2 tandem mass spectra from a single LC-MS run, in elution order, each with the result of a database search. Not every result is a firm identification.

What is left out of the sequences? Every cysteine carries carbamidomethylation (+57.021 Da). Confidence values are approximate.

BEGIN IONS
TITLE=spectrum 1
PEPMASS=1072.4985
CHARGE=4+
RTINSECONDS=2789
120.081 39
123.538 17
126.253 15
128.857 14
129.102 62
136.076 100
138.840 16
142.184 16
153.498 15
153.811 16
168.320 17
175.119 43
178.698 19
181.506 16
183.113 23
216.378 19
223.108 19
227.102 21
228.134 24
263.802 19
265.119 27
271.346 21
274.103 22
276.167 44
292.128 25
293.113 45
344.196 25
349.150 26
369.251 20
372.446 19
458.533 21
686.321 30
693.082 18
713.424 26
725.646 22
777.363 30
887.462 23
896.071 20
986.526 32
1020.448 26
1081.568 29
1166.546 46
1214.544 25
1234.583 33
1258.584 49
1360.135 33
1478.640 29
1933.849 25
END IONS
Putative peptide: none found
Precursor neutral mass: 4285.965 Da

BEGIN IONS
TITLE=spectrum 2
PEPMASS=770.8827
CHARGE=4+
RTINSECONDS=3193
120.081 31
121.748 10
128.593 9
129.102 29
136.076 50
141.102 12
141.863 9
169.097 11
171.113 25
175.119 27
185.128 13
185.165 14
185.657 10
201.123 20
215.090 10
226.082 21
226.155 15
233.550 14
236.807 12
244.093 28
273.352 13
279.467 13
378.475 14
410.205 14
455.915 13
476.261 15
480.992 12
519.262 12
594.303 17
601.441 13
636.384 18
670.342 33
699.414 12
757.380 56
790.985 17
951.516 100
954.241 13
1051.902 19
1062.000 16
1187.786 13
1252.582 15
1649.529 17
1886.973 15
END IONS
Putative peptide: ENIAQTWQQPEHYDLYIPAITWHAR [0.60]; else none of these [0.40]
Precursor neutral mass: 3079.502 Da
Ion assignments: 175.119 -> y1, 670.342 -> y5, 951.516 -> y8, 476.261 -> y8 2+, 244.093 -> b2, 226.082 -> b2-H2O, 410.205 -> b4-H2O, 136.076 -> imm(Y)

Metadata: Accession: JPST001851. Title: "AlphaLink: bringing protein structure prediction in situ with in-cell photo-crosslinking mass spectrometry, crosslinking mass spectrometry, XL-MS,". The sample material stems from Escherichia coli. Escherichia coli K12 cells were grown with the photo-reactive amino acid photo-leucine and UV crosslinked in vivo; the membrane fraction was digested and crosslinked peptides enriched by strong cation exchange and size-exclusion chromatography. The crosslinks serve as distance restraints for AlphaLink, a modified AlphaFold2 that integrates experimental contacts into structure prediction. The sample: run type: fraction series; strain: K12; material: cells; treatment: photo-leucine labelling and in-cell UV crosslinking; dose: 0.75 mM photo-leucine; time: 22 h growth; medium: M9 minimal medium with 0.2% glucose; extract: membrane fraction, crosslinked peptides enriched by SCX and SEC; fraction: SCX18_SEC6. For digestion, trypsin was used. Data acquired on Orbitrap Fusion Lumos.